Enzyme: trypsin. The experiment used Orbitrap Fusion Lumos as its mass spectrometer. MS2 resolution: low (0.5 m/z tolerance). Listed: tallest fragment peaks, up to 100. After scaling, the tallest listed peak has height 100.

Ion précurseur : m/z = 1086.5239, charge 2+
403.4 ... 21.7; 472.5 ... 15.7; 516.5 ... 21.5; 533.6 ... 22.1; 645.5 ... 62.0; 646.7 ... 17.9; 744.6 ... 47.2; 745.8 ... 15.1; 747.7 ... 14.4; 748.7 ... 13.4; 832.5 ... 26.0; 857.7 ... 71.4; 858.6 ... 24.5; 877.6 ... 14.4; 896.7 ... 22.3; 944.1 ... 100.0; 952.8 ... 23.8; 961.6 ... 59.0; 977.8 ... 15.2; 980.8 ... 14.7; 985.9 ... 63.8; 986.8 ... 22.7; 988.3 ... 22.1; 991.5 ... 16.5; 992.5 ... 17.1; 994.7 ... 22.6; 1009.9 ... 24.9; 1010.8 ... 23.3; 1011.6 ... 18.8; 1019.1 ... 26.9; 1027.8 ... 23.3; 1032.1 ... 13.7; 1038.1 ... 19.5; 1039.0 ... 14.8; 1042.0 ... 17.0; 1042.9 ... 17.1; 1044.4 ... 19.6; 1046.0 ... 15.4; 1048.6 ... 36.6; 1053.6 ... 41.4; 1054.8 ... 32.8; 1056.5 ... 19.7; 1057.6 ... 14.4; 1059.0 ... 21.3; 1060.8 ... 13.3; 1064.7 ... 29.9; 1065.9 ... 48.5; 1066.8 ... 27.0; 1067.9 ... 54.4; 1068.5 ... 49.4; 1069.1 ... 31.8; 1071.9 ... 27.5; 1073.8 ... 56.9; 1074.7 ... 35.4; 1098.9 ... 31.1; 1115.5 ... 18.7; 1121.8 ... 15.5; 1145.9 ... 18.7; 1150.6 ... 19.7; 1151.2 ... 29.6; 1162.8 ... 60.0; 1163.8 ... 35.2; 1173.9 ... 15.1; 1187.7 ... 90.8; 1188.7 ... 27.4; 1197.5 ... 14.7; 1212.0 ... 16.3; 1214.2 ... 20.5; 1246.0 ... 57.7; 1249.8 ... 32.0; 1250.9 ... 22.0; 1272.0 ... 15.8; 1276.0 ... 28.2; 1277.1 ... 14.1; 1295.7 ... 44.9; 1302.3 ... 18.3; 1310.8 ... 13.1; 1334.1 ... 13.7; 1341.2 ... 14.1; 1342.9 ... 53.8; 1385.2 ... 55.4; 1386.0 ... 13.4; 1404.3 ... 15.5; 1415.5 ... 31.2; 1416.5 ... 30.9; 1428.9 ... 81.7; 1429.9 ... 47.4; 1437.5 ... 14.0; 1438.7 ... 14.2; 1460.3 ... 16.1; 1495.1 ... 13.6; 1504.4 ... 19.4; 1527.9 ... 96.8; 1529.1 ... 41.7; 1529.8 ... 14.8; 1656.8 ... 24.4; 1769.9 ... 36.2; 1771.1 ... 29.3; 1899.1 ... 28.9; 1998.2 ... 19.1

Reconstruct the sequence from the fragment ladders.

A precursor at m/z 1086.5239 with charge 2+ means a neutral mass of 2171.033 Da.

y fragments, read from the C-terminus, starting with one water and one proton (19.018):
y ion 403.4: +384.4 = residues not identified by this step
y ion 516.5: +113.1 = L/I
y ion 645.5: +129.0 = E
y ion 744.6: +99.1 = V
y ion 857.7: +113.1 = L/I
y ion 985.9: +128.2 = K/Q
y ion 1098.9: +113.0 = L/I
y ion 1212.0: +113.1 = L/I
y ion 1341.2: +129.2 = E
Interval from the last y ion to the full peptide (MH+): 830.8 = residues not identified by this step

Here is the b series, read from the N-terminus and starting from a proton (1.007):
b ion 832.5: +831.5 = residues not identified by this step
b ion 961.6: +129.1 = E
b ion 1187.7: +226.1 = possibly E + P, or L/I + L/I (order not shown)
b ion 1428.9: +241.2 = possibly K/Q + L/I (order not shown)
b ion 1527.9: +99.0 = V
b ion 1656.8: +128.9 = E
b ion 1769.9: +113.1 = L/I
b ion 1899.1: +129.2 = E
b ion 1998.2: +99.1 = V
From the last b ion to the whole peptide (MH+, less water): 155.8 = R

The steps fix {831.5}ELL(K/Q)LVELEVR, where a mass stands for residues that they leave open. Leu and Ile weigh the same, so both are written L.

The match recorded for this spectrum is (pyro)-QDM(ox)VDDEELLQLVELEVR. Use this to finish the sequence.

(pyro)-QDM(ox)VDDE weighs 831.259, for the gap of 831.5.
Its calculated mass is 2171.030 Da, and the precursor gives 2171.033.

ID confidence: very high, 99%
Fragment ions: 403.4: y3, 516.5: y4, 645.5: y5, 744.6: y6, 832.5: b7, 857.7: y7, 858.6: y7 13C, 961.6: b8, 985.9: y8, 986.8: y8 13C, 1056.5: b9-H2O, 1057.6: b9-H2O 13C, 1098.9: y9, 1187.7: b10, 1188.7: b10 13C, 1212.0: y10, 1341.2: y11, 1428.9: b12, 1429.9: b12 13C, 1527.9: b13, 1529.1: b13 13C, 1656.8: b14, 1769.9: b15, 1899.1: b16, 1998.2: b17